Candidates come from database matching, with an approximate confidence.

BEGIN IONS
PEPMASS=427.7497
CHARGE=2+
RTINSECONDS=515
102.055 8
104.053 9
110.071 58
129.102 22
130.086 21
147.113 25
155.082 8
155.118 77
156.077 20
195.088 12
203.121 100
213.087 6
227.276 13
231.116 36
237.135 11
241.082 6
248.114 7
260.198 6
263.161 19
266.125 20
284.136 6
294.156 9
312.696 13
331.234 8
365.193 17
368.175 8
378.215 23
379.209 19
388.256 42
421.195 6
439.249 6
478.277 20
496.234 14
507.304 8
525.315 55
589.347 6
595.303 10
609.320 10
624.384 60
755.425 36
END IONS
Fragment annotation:
* 147.113 = y1
* 260.198 = y2
* 331.234 = y3
* 388.256 = y4
* 525.315 = y5
* 263.161 = y5^2
* 624.384 = y6
* 312.696 = y6^2
* 755.425 = y7
* 378.215 = y7^2
* 231.116 = b2
* 595.303 = b6
* 129.102 = y1-H2O
* 130.086 = y1-NH3
* 203.121 = a2
* 195.088 = int(HG)
* 237.135 = int(VH)
* 266.125 = int(HGA)
* 294.156 = int(VHG)
* 365.193 = int(VHGA)
* 368.175 = int(MVH)
* 379.209 = int(HGAL)
* 104.053 = immonium M
* 110.071 = immonium H
Proposed peptide: VMVHGALK
ID confidence: 99%
Modified residues: none
Chemical formula: C38H67N11O9S
Mass error: +0.5 ppm
Bonds covered: 7 of 7
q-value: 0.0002
Order not shown by the fragments: none

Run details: The protease used was trypsin. Note that fragmentation was by HCD.